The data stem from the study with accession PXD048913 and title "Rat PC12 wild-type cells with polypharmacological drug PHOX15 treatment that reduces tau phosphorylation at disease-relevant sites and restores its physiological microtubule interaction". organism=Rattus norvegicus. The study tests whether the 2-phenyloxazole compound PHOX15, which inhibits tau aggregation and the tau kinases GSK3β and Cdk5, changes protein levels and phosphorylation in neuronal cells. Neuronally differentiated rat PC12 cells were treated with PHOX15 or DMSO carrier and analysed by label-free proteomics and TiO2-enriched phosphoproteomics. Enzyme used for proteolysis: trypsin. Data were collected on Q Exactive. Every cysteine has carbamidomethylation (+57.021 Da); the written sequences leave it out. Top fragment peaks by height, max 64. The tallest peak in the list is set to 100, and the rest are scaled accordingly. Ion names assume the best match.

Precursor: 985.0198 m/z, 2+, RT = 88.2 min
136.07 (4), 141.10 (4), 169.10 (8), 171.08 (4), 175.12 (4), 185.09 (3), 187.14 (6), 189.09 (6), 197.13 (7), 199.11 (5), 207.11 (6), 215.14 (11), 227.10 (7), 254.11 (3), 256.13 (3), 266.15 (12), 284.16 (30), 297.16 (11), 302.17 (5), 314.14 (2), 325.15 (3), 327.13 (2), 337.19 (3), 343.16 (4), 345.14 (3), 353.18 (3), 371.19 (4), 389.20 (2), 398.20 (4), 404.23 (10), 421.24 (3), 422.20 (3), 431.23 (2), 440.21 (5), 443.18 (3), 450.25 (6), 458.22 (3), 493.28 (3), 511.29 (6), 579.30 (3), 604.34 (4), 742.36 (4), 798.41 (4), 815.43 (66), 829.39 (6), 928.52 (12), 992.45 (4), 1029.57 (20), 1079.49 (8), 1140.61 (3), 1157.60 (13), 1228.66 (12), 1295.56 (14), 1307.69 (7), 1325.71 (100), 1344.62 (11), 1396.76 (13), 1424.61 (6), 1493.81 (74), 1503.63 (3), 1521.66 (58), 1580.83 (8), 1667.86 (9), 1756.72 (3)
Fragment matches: 175.12: y1 +R, 404.23: y3 +TQ, 604.34: y5 +SI, 815.43: y7 +PN, 928.52: y8 +L, 1029.57: y9 +T, 1228.66: y11 +AQ, 1325.71: y12 +P, 1396.76: y13 +A, 1493.81: y14 +P, 1580.83: y15 +S, 1667.86: y16 +S, 189.09: b2 +ST, 302.17: b3 +L, 389.20: b4 +S, 798.41: y7-NH3, 1140.61: y10-NH3, 1307.69: y12-H2O, 171.08: b2-H2O, 284.16: b3-H2O, 371.19: b4-H2O, 458.22: b5-H2O, 141.10: internal PA-CO, 169.10: internal PA, 185.09: internal SP, 256.13: internal SPA, 266.15: internal PAP, 297.16: internal PAQ, 337.19: internal PAPA, 343.16: internal SSPA, 353.18: internal SPAP, 398.20: internal PAQT, 511.29: internal PAQTL
Rank 1: STLSSPAPAQTLPNSITQR
Confidence: almost certain, 99%
Modified residues: none | Calculated mass: 1968.0276 Da | Precursor mass error: -1.3 ppm | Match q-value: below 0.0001
Apparently also in the isolation window: ITSFPESESYSYETTTK [z=2] - 215.14: b2, 450.25: y4, 742.36: y6, 829.39: y7, 992.45: y8, 1295.56: y11, 1424.61: y12, 1521.66: y13